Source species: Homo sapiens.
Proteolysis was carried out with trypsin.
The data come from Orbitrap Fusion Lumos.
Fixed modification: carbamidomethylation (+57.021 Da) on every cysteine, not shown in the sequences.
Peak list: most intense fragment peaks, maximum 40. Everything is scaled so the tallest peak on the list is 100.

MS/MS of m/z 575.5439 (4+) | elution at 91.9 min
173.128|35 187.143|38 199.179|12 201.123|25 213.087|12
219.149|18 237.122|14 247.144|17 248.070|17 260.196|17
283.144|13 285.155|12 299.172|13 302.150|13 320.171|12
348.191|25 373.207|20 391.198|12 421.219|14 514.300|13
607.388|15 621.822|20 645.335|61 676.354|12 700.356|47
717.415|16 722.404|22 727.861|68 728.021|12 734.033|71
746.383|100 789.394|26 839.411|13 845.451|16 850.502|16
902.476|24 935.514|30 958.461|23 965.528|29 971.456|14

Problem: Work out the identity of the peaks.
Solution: 260.196 [y2 +IK], 722.404 [y6], 850.502 [y7 +K], 965.528 [y8 +D], 621.822 [y10(2+) +NY], 727.861 [y12(2+) +PD], 700.356 [y17(3+)], 734.033 [y18(3+) +T], 201.123 [b2 +VT], 845.451 [b7], 173.128 [a2], 213.087 [internal DP], 320.171 [internal YR], 348.191 [internal LSF], 421.219 [internal TYR]

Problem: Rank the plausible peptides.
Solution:
1. VTYRPLDPDNYDKDLSFIK | 0.99

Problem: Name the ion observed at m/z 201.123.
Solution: The ion observed at m/z 201.123 is b2. It represents the first 2 residues (VT), charge 1+.

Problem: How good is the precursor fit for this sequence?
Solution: The m/z calculates to 575.5456, so the error is -2.9 ppm.

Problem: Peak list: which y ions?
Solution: y2, y6, y7, y8, y10, y12, y17 and y18.

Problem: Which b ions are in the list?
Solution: b2 and b7.